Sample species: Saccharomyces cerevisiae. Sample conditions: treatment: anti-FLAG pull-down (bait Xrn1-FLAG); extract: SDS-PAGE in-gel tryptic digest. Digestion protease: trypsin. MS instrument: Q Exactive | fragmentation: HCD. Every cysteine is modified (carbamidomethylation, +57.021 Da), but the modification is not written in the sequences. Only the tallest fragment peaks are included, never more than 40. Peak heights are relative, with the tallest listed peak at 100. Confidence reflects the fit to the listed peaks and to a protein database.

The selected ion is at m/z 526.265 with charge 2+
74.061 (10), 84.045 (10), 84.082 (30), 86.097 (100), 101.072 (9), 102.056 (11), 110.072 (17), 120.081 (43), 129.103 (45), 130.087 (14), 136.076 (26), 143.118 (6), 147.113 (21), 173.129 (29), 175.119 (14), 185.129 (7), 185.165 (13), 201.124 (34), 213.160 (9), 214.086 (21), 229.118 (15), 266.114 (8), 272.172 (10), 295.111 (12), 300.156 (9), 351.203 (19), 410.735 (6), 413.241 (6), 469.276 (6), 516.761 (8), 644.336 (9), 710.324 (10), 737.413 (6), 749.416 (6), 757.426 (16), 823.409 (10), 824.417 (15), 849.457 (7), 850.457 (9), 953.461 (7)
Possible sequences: {"FM[Oxidation]LATEPAR": "high"}
PTMs: oxidation on M2
Elemental formula: C46H74N12O14S
Explained intensity: 34%
Bond coverage: 3 of 8
Species: Saccharomyces cerevisiae
Residues whose order the peaks leave open: F1-M2, A4-A8
Interpreted peaks: 74.06 immonium T, 84.05 immonium E-H2O, 86.10 immonium L/I, 102.06 immonium E, 120.08 immonium F, 175.12 y1, 295.11 b2, 644.34 y6, 757.43 y7